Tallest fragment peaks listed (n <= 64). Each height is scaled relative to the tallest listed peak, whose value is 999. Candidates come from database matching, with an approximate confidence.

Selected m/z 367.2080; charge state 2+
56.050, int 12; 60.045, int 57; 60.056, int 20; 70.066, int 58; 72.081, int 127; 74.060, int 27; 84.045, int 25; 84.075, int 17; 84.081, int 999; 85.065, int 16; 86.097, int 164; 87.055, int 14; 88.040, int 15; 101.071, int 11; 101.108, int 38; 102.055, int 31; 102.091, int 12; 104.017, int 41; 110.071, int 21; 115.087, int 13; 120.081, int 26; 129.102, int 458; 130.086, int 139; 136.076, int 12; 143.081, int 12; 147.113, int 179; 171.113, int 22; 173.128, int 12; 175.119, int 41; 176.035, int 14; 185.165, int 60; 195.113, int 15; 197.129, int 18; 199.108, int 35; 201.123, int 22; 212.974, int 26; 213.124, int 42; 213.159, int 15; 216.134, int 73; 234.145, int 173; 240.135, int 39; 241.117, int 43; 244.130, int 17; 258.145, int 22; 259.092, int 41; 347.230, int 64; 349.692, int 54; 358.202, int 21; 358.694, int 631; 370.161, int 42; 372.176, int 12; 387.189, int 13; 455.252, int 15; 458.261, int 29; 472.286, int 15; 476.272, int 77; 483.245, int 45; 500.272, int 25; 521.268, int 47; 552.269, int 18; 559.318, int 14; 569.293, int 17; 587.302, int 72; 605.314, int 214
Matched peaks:
ion	m/z
y1 +K	147.113
y2 +S	234.145
y3 +L	347.230
y4 +E	476.272
b3 +TGV	258.145
b4 +E	387.189
b5 +L	500.272
b6 +S	587.302
y1-H2O	129.102
y1-NH3	130.086
y2-H2O	216.134
y4-H2O	458.261
b3-H2O	240.135
b6-H2O	569.293
a1	74.060
prec-H2O++	358.202
prec-NH3++	358.694
int(LS-CO)	173.128
int(LS)	201.123
imm. S	60.045
imm. V	72.081
imm. E-H2O	84.045
imm. K-NH3	84.081
imm. L/I	86.097
imm. K	101.108
imm. E	102.055
Matches:
1. TGVELSK: uncertain

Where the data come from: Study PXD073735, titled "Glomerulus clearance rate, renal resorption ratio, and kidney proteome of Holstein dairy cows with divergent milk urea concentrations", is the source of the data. The biological material was derived from Bos taurus. Sample conditions: strain: German Holstein; material: kidney cortex and medulla; medium: total mixed ration, 15% crude protein. Proteins were cut into peptides with trypsin. Instrument of acquisition: Q Exactive HF.